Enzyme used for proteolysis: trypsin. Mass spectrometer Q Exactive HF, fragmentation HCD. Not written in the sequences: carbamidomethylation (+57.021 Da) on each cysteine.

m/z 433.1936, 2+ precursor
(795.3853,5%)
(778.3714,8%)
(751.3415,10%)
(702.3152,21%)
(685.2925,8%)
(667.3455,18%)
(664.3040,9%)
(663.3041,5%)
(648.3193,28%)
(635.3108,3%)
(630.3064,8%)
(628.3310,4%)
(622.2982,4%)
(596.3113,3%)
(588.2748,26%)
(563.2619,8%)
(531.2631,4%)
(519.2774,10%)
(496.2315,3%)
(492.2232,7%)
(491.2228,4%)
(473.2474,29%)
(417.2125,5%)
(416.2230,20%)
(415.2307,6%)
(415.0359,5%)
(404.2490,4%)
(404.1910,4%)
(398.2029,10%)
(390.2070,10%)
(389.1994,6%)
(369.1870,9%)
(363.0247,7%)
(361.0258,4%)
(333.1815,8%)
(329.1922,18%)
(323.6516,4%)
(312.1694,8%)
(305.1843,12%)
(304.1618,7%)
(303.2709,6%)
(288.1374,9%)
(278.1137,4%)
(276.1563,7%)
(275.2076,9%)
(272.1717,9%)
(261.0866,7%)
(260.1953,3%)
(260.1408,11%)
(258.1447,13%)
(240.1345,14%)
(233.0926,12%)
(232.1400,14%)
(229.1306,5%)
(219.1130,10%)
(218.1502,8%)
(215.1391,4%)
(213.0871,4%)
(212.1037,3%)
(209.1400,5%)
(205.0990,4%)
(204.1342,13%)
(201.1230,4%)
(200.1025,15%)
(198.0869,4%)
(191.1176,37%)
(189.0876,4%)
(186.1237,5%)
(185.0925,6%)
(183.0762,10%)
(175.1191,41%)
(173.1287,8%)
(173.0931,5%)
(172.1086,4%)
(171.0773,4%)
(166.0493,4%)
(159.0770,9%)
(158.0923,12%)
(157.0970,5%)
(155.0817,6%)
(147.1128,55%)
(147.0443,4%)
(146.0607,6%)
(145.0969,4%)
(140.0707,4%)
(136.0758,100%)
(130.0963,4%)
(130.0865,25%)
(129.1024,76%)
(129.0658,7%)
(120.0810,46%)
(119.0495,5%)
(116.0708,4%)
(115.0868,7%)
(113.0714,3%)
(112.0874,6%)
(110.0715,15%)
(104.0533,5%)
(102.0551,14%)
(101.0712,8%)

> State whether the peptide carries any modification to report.
No modifications to list.

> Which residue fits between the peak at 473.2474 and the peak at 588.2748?
Gap: 115.0274 | Match: aspartate (D) | Residue mass: 115.0269

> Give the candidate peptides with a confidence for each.
YNDGSPGR
Reliability: 99%

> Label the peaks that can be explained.
112.0874: R-NH3 immonium, 136.0758: Y immonium, 158.0923: y1-NH3, 175.1191: y1, 200.1025: y4-NH3++, 232.1400: y2, 261.0866: b2-NH3, 278.1137: b2, 312.1694: y3-NH3, 329.1922: y3, 416.2230: y4, 473.2474: y5, 588.2748: y6, 685.2925: y7-NH3, 702.3152: y7